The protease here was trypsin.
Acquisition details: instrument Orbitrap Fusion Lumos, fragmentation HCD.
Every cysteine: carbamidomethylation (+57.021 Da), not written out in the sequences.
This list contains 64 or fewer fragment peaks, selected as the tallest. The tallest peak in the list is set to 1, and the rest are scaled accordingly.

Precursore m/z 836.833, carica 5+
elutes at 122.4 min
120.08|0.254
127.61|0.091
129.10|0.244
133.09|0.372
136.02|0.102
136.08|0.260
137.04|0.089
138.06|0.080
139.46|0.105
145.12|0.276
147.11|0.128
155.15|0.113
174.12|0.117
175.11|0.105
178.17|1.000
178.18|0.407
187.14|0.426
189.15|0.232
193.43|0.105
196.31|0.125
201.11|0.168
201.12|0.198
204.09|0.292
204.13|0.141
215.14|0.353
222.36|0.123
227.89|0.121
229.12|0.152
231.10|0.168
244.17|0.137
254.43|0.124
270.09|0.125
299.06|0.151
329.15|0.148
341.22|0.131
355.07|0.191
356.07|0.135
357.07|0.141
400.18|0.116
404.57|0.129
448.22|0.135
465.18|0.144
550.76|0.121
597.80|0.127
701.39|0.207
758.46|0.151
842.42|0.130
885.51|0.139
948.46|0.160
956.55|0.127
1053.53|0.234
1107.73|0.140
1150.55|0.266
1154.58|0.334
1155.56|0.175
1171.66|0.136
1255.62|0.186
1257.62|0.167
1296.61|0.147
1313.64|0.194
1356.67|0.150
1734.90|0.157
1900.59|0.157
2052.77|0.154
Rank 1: TLVNSVVAQEAVTQIVEVGTM(+15.99)VTHVGDEN(+0.98)GQAAIAEEKPK as its M+1 isotope
Certainty: 0.30
Competing matches: TLVNSVVAQEAVTQIVEVGTM(+15.99)VTHVGDEN(+0.98)GQ(+0.98)AAIAEEKPK 0.20
Observed mass: 4179.129 Da (M+1 peak)
Fragment ions (best match): 129.10 -> y1-18, 147.11 -> y1, 187.14 -> a2, 215.14 -> b2, 244.17 -> y2, 701.39 -> y6, 885.51 -> y8, 956.55 -> y9, 1313.64 -> y25(2+)